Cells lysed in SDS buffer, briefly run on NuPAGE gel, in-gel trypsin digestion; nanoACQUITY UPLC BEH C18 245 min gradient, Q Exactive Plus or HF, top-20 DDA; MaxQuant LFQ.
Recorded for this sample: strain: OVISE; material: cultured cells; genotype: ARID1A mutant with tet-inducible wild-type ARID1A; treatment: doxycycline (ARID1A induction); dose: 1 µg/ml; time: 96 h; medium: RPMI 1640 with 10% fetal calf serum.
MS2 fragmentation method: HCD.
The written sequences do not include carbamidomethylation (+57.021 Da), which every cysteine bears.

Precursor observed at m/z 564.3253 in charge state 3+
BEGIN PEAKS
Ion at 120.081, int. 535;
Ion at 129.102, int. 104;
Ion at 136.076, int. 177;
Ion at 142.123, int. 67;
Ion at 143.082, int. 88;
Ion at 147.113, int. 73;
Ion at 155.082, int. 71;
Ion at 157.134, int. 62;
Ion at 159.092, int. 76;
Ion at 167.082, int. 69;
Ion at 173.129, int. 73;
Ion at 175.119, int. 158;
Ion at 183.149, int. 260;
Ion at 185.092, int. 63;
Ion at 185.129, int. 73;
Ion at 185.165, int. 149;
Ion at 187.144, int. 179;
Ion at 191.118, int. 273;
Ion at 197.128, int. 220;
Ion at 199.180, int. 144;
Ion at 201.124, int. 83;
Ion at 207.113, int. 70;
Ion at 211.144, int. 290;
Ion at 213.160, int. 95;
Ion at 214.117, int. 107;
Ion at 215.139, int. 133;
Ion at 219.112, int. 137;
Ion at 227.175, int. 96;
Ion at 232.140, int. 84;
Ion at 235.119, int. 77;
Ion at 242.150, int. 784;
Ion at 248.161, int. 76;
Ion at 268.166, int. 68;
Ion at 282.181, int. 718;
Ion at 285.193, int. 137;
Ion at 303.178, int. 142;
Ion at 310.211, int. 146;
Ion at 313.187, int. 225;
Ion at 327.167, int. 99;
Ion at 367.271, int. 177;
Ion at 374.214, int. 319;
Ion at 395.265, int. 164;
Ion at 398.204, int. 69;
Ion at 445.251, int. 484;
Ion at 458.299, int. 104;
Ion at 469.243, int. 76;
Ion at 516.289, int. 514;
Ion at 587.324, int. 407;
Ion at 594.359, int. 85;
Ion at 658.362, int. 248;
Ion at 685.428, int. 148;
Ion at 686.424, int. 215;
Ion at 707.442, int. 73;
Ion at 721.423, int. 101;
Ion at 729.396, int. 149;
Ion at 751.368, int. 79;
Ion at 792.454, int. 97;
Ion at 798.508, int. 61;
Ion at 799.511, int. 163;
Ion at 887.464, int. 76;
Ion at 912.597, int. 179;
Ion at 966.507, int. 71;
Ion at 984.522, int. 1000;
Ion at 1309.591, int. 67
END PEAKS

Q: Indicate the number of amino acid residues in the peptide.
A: 20 residues.

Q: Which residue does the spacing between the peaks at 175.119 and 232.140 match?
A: Gap of 57.021 observed, consistent with residue mass 57.021 for glycine (G).

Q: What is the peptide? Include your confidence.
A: GALAPLAIPSAAAAAAAAGR (prob. 0.99)

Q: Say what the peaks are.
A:
  984.522 y12
  242.150 b3
  282.181 LAP internal
  516.289 y6
  445.251 y5
  587.324 y7
  374.214 y4
  211.144 PL internal
  183.149 PL-CO internal
  658.362 y8
  313.187 b4
  395.265 LAPL internal
  175.119 y1
  729.396 y9
  303.178 y3
  285.193 a4
  214.117 AAA internal
  327.167 PSAA internal
  143.082 AA internal
  594.359 b7
  232.140 y2
  887.464 y11
  469.243 PSAAAA internal
  185.129 AL internal
  707.442 b8
  966.507 y12-H2O
  398.204 PSAAA internal
  167.082 PS-H2O internal
  185.092 PS internal
  157.134 AL-CO internal

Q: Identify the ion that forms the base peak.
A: m/z 984.522 is assigned as y12, that is, the last 12 residues (PSAAAAAAAAGR), charge 1+.

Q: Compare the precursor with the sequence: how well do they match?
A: Referenced to the computed m/z of 564.3248, the error is +0.9 ppm.